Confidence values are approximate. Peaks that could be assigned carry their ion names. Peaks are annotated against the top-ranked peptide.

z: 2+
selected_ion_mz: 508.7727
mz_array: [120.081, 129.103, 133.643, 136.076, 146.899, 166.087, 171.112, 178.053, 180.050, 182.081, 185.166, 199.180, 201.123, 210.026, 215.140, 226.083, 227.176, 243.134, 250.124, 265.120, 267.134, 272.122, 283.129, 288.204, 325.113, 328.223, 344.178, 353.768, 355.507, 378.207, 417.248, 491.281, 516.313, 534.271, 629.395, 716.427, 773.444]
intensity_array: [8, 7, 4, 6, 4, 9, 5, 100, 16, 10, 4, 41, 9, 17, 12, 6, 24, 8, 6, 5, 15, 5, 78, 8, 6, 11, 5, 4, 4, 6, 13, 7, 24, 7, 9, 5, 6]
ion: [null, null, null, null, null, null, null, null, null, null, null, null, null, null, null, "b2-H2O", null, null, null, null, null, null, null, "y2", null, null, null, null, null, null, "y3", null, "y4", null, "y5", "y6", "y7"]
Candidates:
- ENGSLVEIR (very likely, 90%)
Mods: none
Chemical formula: C42H73N13O16
Monoisotopic mass: 1015.5298 Da
Explained intensity: 14%
Bond coverage: 6 of 8
Source protein: Large ribosomal subunit protein uL6 (RPL9, P32969)
Species: Homo sapiens
Specificity: one end was not made by the enzyme

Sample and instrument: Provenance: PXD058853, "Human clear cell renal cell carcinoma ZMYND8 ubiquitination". The sample was prepared from Homo sapiens. Experimental condition: strain: HEK293T; material: cell lysate immunoprecipitate; genotype: overexpression of tagged ZMYND8, ubiquitin and SPOP. The sample was digested using trypsin. Note that the instrument was LTQ Orbitrap Elite. Fragments with a clear isotope pattern were recalculated as singly charged ions.